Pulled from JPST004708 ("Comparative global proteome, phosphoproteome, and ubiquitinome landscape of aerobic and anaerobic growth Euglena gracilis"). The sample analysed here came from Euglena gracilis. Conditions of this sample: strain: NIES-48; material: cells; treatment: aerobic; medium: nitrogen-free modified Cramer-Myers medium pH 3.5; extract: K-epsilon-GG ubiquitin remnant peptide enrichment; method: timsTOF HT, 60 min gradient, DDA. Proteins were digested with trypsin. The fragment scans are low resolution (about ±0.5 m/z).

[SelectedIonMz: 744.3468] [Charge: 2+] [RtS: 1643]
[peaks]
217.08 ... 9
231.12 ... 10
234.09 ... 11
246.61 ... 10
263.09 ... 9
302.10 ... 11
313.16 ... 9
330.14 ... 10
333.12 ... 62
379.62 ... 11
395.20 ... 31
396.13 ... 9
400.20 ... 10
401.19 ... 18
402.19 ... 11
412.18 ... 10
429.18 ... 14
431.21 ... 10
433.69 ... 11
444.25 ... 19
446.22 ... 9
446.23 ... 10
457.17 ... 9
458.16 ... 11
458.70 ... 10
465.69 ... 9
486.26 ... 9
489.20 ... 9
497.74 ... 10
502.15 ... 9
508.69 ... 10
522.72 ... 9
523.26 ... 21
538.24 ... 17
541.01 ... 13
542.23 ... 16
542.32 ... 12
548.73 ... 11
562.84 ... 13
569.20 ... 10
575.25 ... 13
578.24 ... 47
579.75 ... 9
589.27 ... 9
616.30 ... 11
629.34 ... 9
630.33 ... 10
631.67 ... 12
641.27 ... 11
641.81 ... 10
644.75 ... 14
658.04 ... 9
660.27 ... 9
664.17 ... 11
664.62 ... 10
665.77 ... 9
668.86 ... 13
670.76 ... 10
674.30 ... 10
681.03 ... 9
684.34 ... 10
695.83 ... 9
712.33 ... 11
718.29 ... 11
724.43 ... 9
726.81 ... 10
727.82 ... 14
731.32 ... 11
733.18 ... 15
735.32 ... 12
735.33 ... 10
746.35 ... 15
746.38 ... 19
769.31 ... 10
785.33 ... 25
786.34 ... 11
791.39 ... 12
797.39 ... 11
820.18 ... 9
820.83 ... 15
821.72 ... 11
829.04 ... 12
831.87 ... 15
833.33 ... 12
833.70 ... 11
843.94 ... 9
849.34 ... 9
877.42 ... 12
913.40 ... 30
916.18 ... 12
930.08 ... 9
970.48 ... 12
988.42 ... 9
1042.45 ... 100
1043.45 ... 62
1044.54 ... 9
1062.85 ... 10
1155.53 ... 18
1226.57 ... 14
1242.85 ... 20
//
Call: FNALEQM[Oxidation]DQFTK - confident, 99%
Protein: Cytochrome b559 subunit alpha (psbE, P05333); Precursor neutral mass: 1486.679 Da
Matched peaks:
m/z 231.12: y2-17
m/z 234.09: a2
m/z 333.12: b3
m/z 395.20: y3
m/z 396.13: y3 isotope
m/z 429.18: b4-17
m/z 446.23: b4
m/z 523.26: y4
m/z 575.25: b5
m/z 578.24: y9^2+
m/z 735.32: p-18^2+
m/z 785.33: y6
m/z 786.34: y6 isotope
m/z 833.33: b7-17
m/z 913.40: y7
m/z 1042.45: y8
m/z 1043.45: y8 isotope
m/z 1155.53: y9
m/z 1226.57: y10